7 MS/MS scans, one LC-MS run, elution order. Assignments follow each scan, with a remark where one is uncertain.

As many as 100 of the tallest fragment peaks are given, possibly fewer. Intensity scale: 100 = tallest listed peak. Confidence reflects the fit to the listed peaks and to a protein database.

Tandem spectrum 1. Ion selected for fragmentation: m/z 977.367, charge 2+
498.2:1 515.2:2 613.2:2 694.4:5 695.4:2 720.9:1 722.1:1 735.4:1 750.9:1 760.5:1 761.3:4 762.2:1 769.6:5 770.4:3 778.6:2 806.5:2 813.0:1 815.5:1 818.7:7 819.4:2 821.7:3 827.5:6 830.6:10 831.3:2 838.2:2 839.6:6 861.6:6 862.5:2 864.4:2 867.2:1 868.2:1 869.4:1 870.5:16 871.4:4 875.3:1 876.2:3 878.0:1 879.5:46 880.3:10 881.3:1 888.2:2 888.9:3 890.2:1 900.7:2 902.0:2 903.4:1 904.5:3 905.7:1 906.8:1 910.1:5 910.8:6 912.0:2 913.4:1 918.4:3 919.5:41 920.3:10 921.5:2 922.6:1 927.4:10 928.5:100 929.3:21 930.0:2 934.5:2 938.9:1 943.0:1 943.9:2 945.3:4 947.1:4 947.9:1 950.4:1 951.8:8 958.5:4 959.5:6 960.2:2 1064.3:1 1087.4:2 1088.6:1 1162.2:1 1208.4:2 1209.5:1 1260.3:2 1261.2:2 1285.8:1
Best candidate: SDDS[+79.9663]KS[+79.9663]SS[+79.9663]PEPVTHLK (low, 55%); else SDDS[+79.9663]KSS[+79.9663]S[+79.9663]PEPVTHLK (very low, 25%); else SDDS[+79.9663]KS[+79.9663]S[+79.9663]SPEPVTHLK (very low, 5%)
The doubt is over which residue is modified.
Interpreted peaks (best match):
- 515.2: b5-H3PO4
- 694.4: y6
- 695.4: y6 M+1
- 827.5: y14-H3PO4++
- 928.5: parent-H3PO4++
- 1260.3: b10
- 1261.2: b10 M+1

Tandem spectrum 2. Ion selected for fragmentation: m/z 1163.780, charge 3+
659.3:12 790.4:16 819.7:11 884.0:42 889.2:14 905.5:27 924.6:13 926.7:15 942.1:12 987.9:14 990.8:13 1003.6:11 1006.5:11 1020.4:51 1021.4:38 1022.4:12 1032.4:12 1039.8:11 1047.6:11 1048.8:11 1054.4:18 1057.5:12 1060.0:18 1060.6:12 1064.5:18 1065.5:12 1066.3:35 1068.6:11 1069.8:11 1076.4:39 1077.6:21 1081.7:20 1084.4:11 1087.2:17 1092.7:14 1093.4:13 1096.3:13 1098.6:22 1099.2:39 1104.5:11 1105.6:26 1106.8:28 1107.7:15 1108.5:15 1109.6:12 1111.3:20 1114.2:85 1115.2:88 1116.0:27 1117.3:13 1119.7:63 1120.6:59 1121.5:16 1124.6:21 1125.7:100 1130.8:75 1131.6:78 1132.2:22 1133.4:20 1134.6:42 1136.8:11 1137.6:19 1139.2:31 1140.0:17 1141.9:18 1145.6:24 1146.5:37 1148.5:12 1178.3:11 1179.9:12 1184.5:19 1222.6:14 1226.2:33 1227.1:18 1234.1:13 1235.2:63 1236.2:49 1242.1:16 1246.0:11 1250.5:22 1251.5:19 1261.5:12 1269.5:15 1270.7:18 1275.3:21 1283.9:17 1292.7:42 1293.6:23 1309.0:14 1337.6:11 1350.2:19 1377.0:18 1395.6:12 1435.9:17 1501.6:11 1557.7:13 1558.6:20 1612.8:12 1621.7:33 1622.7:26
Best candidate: DLGHPVEEEDESGDQEDDDDEIDDGDKDQDI via the M+1 peak (fairly high, 85%)
Interpreted peaks:
- 790.4: y7
- 819.7: b15++
- 884.0: b16++
- 905.5: y8
- 1006.5: b9
- 1020.4: y9
- 1021.4: y9 M+1
- 1076.4: y19++
- 1114.2: b20++
- 1184.5: y21++
- 1235.2: b22++
- 1242.1: y22++
- 1250.5: b11
- 1251.5: b11 M+1
- 1292.7: b23++
- 1337.6: b12
- 1350.2: b24++
- 1435.9: b26++ or y25++
- 1557.7: b28++
- 1621.7: b29++

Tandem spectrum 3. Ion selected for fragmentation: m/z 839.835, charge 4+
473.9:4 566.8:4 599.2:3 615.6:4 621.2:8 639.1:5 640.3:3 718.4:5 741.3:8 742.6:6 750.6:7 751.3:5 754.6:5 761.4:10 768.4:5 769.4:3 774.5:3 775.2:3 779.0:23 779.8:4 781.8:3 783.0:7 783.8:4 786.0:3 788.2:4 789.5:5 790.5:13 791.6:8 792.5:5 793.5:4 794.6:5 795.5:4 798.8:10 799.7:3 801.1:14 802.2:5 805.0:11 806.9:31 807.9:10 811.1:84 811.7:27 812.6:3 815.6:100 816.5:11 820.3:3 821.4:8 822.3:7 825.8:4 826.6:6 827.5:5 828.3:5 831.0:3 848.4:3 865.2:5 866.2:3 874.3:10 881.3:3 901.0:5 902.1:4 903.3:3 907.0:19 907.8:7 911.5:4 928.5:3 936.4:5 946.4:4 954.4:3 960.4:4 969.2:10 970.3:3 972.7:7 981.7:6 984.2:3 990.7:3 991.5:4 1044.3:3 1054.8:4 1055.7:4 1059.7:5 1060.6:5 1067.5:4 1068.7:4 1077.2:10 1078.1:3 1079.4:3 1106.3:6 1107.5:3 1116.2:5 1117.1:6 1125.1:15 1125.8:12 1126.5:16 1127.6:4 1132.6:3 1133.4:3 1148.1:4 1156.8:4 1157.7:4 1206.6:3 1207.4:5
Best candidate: EDAHADPEIQPMKEDDGTFGEYS[+79.9663]DAEDHK (fairly high, 90%); else EDAHADPEIQPMKEDDGTFGEY[+79.9663]SDAEDHK (very low, 5%)
The doubt is over which residue is modified.
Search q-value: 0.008
Interpreted peaks (best match):
- 815.6: parent-H3PO4++++
- 865.2: b8
- 866.2: b8 M+1
- 881.3: y7
- 907.0: y23+++
- 946.4: y8-H3PO4
- 969.2: y25+++
- 1044.3: y8
- 1077.2: y19-H3PO4++ or y18++
- 1125.8: y19++

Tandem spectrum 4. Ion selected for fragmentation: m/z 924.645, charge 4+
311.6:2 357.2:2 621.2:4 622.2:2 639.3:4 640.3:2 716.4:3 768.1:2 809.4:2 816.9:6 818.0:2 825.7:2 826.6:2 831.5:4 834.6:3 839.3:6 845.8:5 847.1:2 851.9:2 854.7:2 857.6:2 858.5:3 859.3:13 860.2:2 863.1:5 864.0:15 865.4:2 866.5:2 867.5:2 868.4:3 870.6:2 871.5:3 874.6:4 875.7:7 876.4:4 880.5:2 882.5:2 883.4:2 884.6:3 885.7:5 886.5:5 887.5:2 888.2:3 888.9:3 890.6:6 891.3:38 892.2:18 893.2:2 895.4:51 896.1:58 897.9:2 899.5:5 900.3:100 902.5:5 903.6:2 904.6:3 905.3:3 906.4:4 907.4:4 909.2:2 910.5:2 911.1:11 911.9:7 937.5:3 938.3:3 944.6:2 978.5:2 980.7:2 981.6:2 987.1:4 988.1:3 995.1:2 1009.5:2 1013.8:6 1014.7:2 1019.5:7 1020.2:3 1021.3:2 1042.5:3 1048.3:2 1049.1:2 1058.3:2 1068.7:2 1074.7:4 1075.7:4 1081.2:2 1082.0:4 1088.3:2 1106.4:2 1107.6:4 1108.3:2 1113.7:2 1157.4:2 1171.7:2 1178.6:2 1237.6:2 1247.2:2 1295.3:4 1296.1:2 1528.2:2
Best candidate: EDAHADPEIQPMKEDDGTFGEYS[+79.9663]DAEDHKPLK via the M+1 peak (low, 60%); else EDAHADPEIQPMKEDDGT[+79.9663]FGEYSDAEDHKPLK via the M+1 peak (very low, 20%); else EDAHADPEIQPMKEDDGTFGEY[+79.9663]SDAEDHKPLK via the M+1 peak (very low, 10%)
The doubt is over which residue is modified.
Interpreted peaks (best match):
- 639.3: b6
- 640.3: b6 M+1
- 864.0: y22+++
- 865.4: b8
- 866.5: y7
- 900.3: parent-H3PO4++++
- 911.1: b16++ or b25-H3PO4+++
- 1295.3: y22++

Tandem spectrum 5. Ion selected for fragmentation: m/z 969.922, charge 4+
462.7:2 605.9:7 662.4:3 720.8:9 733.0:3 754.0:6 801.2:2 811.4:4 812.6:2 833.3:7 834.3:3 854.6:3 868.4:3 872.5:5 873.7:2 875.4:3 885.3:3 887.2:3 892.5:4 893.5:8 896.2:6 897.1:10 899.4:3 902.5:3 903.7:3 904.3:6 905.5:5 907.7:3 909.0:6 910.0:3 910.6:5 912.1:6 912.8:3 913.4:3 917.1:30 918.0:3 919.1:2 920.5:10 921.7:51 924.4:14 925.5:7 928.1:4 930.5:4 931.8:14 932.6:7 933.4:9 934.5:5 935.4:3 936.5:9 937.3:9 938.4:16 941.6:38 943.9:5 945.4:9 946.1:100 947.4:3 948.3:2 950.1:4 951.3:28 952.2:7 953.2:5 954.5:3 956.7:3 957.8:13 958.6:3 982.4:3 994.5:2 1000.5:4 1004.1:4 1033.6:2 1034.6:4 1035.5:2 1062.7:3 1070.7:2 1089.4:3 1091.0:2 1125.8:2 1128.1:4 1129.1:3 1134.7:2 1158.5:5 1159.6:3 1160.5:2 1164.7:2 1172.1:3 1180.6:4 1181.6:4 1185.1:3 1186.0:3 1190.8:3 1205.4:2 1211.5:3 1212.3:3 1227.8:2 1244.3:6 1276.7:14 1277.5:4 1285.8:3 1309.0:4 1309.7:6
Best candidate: APSPEPPTEEVAAETN[+0.9840]ST[+79.9663]PDDLEAQDALSPETTEEK (very low, 30%); else APSPEPPTEEVAAETNST[+79.9663]PDDLEAQDALSPETTEEK via the M+1 peak (very low, 25%); else APSPEPPTEEVAAETNS[+79.9663]TPDDLEAQDALSPETTEEK via the M+1 peak (very low, 10%); else APSPEPPTEEVAAETNSTPDDLEAQDALS[+79.9663]PETTEEK via the M+1 peak (very low, 10%)
Interpreted peaks (best match):
- 920.5: y8
- 936.5: b18-H2O++
- 945.4: b18++ or b19-H3PO4++
- 1033.6: y9
- 1134.7: b11
- 1276.7: b13
- 1277.5: b13 M+1

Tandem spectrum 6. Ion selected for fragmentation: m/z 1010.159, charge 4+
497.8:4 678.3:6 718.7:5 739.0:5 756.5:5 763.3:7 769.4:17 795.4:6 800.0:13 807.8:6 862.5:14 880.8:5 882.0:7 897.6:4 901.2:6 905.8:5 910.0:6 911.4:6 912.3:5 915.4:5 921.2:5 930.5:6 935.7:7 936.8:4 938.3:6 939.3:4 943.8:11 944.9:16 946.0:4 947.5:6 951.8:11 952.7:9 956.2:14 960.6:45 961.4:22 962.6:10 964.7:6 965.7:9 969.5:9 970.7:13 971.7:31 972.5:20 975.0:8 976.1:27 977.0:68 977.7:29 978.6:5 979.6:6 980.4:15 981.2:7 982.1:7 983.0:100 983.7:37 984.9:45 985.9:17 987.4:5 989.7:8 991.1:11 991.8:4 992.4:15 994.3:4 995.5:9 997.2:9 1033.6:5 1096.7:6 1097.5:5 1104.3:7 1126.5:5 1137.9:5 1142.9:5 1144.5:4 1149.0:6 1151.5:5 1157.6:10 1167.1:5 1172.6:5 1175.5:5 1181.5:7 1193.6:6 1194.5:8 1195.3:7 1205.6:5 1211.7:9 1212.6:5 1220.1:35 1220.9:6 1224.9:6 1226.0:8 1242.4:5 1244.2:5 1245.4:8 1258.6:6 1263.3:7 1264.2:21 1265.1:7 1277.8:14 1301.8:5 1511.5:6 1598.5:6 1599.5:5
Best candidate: AASGITNQMSIDELS[+79.9663]PC[+57.0215]EEEAPSSPAEDEHNQNGNLD via the M+1 peak (very low, 35%); else AASGITNQMS[+79.9663]IDELSPC[+57.0215]EEEAPSSPAEDEHNQNGNLD via the M+1 peak (very low, 5%); else AAS[+79.9663]GITNQMSIDELSPC[+57.0215]EEEAPSSPAEDEHNQNGNLD via the M+1 peak (very low, 5%)
The doubt is over which residue is modified.
Interpreted peaks (best match):
- 862.5: y16++
- 911.4: y8
- 943.8: b18-H3PO4++
- 983.7: b18-H2O++
- 1157.6: b21++
- 1220.1: y22++
- 1244.2: b24-H3PO4++

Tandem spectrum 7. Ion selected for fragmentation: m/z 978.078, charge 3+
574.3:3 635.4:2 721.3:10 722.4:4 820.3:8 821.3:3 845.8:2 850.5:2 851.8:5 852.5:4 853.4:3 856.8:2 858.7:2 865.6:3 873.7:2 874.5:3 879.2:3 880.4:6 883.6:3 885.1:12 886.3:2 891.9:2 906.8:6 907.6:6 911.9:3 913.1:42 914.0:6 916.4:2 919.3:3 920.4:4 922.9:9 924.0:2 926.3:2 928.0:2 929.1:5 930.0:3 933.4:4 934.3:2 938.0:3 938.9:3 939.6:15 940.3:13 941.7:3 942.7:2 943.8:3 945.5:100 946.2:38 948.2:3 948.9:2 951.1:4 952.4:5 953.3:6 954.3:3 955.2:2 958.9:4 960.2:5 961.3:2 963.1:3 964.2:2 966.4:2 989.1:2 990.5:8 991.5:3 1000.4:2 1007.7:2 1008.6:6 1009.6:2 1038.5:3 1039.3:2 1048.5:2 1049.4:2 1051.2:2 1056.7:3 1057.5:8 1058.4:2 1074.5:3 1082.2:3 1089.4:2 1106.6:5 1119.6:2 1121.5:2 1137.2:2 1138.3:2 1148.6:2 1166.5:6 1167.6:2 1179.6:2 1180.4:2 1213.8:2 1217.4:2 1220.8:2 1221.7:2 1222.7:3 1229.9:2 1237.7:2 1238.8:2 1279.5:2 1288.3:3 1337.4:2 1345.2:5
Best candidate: S[+79.9663]LPELDRDKS[+79.9663]DS[+79.9663]ETEGLVFAQDLK (medium, 75%); else S[+79.9663]LPELDRDKSDS[+79.9663]ET[+79.9663]EGLVFAQDLK (very low, 10%); else S[+79.9663]LPELDRDKS[+79.9663]DSET[+79.9663]EGLVFAQDLK (very low, 5%)
The doubt is over which residue is modified.
Interpreted peaks (best match):
- 574.3: y5
- 721.3: y6
- 722.4: y6 M+1
- 820.3: y7
- 821.3: y7 M+1
- 885.1: y22+++
- 922.9: b15-H3PO4++
- 945.5: parent-H3PO4+++
- 990.5: y9
- 991.5: y9 M+1
- 1119.6: y10
- 1166.5: b20-H3PO4++

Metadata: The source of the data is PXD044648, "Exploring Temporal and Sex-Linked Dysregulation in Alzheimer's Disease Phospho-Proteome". Organism: Mus musculus. Global hippocampal phosphoproteome profiling of the 5XFAD familial Alzheimer's disease mouse model versus wild-type mice across three ages (three, six and nine months) with equal numbers of males and females. These runs belong to the nine-month time point. Protein digestion was performed with trypsin. Fragmentation was carried out by CID, with LTQ Orbitrap Elite as the instrument. Fragments were measured at unit resolution, so match them within 0.5 m/z.